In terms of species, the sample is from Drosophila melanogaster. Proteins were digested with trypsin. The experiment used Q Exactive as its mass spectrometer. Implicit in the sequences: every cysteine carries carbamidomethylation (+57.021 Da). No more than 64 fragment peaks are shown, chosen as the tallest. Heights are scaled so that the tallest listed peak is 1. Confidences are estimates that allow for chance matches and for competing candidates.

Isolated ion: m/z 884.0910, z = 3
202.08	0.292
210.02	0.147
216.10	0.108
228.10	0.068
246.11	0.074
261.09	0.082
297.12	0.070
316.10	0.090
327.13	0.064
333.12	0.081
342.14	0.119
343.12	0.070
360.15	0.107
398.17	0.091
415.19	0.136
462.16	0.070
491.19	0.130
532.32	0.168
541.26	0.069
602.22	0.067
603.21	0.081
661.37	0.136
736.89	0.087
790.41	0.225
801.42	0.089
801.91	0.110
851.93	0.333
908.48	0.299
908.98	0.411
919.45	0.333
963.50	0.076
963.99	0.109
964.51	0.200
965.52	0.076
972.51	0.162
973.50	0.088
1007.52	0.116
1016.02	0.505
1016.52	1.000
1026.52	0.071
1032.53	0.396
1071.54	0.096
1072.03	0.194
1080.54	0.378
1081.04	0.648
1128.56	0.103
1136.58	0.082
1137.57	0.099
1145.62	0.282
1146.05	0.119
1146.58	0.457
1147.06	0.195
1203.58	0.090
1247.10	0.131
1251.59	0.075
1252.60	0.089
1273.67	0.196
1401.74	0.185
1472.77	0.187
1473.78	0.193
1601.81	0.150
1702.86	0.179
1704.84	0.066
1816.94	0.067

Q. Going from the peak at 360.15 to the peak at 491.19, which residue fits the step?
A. The gap is 131.04, which matches methionine (M), residue mass 131.04.

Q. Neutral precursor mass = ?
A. The expression (m/z − 1.00728) × 3 evaluates to 2649.251 Da.

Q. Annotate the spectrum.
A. 532.32 = y4, 661.37 = y5 +E, 790.41 = y6 +E, 919.45 = y7 +E, 1032.53 = y8 +L, 1145.62 = y9 +L, 1273.67 = y10 +Q, 1401.74 = y11 +Q, 1472.77 = y12 +A, 736.89 = y12 2+, 1601.81 = y13 +E, 801.42 = y13 2+, 1702.86 = y14 +T, 851.93 = y14 2+, 908.48 = y15 2+ +L, 972.51 = y16 2+ +Q, 1016.02 = y17 2+ +S, 1080.54 = y18 2+ +E, 1146.05 = y19 2+ +M, 246.11 = b3 +SAS, 360.15 = b4 +N, 491.19 = b5 +M, 963.50 = y16-H2O 2+, 963.99 = y16-NH3 2+, 1007.52 = y17-NH3 2+, 1071.54 = y18-H2O 2+, 1072.03 = y18-NH3 2+, 228.10 = b3-H2O, 342.14 = b4-H2O, 343.12 = b4-NH3, 602.22 = b6-H2O, 603.21 = b6-NH3, 202.08 = int. SN, 216.10 = int. SQ, 261.09 = int. ME, 333.12 = int. SNM, 462.16 = int. SNME, 908.98 = y15 2+ iso1, 1016.52 = y17 2+ iso1, 1081.04 = y18 2+ iso1, 1473.78 = y12 iso1

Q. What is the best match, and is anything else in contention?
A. SASNMESQLTEAQQLLEEETRQK, probability 99%

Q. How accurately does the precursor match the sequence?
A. By calculation the m/z is 884.0923, which means an error of -1.5 ppm.

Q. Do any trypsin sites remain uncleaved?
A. Missed cleavage count: 1; located after R21.

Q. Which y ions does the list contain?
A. y4, y5, y6, y7, y8, y9, y10, y11, y12, y13, y14, y15, y16, y17, y18 and y19.

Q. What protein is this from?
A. Myosin heavy chain, non-muscle (zip, Q99323), residues 1393 to 1415; number of other genes with the same peptide: 1.